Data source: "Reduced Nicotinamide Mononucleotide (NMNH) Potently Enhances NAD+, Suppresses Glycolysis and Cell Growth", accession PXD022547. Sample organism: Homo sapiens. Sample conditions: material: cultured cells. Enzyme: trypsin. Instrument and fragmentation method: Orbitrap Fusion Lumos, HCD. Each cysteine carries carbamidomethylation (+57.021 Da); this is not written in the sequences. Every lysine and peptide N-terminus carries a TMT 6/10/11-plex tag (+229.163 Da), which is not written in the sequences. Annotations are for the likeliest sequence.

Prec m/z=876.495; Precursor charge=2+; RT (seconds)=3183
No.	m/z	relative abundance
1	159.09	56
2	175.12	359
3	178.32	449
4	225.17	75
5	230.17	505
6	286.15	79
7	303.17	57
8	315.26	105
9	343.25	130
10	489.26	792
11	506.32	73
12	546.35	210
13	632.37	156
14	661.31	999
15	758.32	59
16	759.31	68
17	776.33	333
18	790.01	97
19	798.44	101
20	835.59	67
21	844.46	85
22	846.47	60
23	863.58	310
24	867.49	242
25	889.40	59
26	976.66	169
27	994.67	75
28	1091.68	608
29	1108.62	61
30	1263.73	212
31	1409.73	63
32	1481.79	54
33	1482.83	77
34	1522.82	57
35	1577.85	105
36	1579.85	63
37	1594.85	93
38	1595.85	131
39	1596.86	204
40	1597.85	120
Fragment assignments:
mz,ion
175.12,y1
303.17,y2
489.26,y3
661.31,y5
776.33,y6
1409.73,y9
343.25,b1
506.32,b2
863.58,b3
976.66,b4
1091.68,b5
546.35,b5^2
1263.73,b7
632.37,b7^2
286.15,y2-17
758.32,y6-18
759.31,y6-17
315.26,a1
835.59,a3
867.49,parent-18^2
159.09,imm. W
230.17,intact tag
Likeliest peptide: LYKIN[+0.9840]GDWQR, probability 0.99
Elemental formula: C75[13C]8H128N18[15N]2O21
Calculated monoisotopic mass: 1750.9772 Da
Matched intensity: 74%
Bond coverage: 8 of 9
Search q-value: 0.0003
Species: Homo sapiens
Observed mass: 1750.975 Da
Order not fixed by the main ion series: G6-D7